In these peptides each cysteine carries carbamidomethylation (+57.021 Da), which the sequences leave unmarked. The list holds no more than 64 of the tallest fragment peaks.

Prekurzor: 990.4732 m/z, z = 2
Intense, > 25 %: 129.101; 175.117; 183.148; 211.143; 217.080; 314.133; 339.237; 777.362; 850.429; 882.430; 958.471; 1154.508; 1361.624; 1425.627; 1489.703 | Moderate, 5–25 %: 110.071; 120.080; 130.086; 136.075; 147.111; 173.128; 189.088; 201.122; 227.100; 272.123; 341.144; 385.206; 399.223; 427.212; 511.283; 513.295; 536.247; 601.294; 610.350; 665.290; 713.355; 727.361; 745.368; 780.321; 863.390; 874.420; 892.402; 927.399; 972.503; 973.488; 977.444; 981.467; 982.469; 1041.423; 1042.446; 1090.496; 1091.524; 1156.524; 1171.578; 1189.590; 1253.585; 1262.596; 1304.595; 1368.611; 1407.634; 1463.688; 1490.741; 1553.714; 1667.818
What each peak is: {"175.12": "y(1) +R", "536.25": "y(4) +VM[+15.9949]D", "665.29": "y(5) +E", "780.32": "y(6) +D", "1041.42": "y(8) +NF", "1154.51": "y(9) +L", "1253.59": "y(10) +V", "1368.61": "y(11) +D", "1425.63": "y(12) +G", "1553.71": "y(13) +K", "777.36": "y(13)^2", "882.43": "y(15)^2 +PI", "217.08": "b(2) +SE", "314.13": "b(3) +P", "427.21": "b(4) +I", "727.36": "b(7) +KGD", "601.29": "y(5)-64", "863.39": "y(7)-64", "1361.62": "y(12)-64", "1407.63": "y(12)-18", "745.37": "y(13)-64^2", "850.43": "y(15)-64^2", "189.09": "a(2)", "399.22": "a(4)", "958.47": "precursor-64^2", "981.47": "precursor-18^2", "272.12": "GDV internal", "339.24": "PIK internal", "385.21": "GDVL internal", "511.28": "PIKGD internal", "610.35": "PIKGDV internal", "120.08": "F immonium"}
Call: SEPIKGDVLNFDEVM[+15.9949]DR
Chance of being right: 0.99
Alternatives: none
Modified residues: oxidation on M15
Elemental formula: C84H134N22O31S
Precursor mass error: +0.6 ppm
Cleavages seen: 12 of 16
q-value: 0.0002
Observed mass: 1978.932 Da
Stretches of unproven order: S1-E2, N10-F11, V14-D16

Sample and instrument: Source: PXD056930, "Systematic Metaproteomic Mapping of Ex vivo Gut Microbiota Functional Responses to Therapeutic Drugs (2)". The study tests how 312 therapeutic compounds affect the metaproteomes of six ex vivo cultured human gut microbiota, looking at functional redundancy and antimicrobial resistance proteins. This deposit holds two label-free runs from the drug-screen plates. Ex vivo fecal microbiota cultured with drugs; proteins trypsin-digested; label-free nanoLC-MS/MS on C18 tip column, 1 h gradient, Orbitrap Exploris 480, DDA top-15 HCD. The sample: organism: human gut metagenome; material: feces (ex vivo cultured gut microbiota). Proteins were digested with trypsin. Acquired on Orbitrap Exploris 480 with HCD.